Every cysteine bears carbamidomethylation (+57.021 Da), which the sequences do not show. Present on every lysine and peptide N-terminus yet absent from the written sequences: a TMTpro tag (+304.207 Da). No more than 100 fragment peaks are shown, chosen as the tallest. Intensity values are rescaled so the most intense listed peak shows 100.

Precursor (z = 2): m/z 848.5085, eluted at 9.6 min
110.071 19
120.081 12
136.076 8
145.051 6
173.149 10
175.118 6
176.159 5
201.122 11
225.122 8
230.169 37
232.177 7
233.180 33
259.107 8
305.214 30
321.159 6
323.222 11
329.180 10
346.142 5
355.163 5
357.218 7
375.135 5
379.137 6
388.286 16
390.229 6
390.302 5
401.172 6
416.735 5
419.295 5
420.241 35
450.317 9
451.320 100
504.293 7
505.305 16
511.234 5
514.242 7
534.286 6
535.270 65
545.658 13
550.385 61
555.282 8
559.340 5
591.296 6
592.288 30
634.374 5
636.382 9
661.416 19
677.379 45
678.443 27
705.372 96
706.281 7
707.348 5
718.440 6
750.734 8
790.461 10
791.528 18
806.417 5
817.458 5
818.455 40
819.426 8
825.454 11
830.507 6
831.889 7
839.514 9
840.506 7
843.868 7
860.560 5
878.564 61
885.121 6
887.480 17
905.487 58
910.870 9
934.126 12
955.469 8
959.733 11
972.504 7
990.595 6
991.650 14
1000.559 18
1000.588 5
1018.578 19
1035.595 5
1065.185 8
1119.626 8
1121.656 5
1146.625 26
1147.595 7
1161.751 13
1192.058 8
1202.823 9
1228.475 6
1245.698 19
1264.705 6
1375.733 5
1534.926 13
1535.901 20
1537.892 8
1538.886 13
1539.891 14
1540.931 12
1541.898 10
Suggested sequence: DDGLISLQVK
Assignment confidence: 0.99
Modified residues: only the fixed ones; Monoisotopic mass: 1695.0064 Da; Error: -2.3 ppm; From protein: Pyruvate kinase PKM (PKM, P14618); Taxon: Homo sapiens; Termini: one end was not made by the enzyme; Residues whose order the peaks leave open: none
Assignments:
mz,ion
451.320,y1
550.385,y2
678.443,y3
791.528,y4
878.564,y5
991.650,y6
1161.751,y8
420.241,b1
535.270,b2
592.288,b3
705.372,b4
818.455,b5
905.487,b6
1018.578,b7
1146.625,b8
1245.698,b9
661.416,y3-17
860.560,y5-18
887.480,b6-18
1000.559,b7-18
677.379,a4
790.461,a5
839.514,precursor-18^2+
201.122,internal IS
329.180,internal SLQ
305.214,cleaved tag

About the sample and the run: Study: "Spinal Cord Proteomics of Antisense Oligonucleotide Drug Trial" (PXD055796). Sample from Homo sapiens. The sample: run type: fraction series; material: spinal cord tissue; extract: high-pH reversed-phase peptide fraction; fraction: 87. Digestion: trypsin. Spectra were acquired by HCD fragmentation; the instrument was Orbitrap Astral.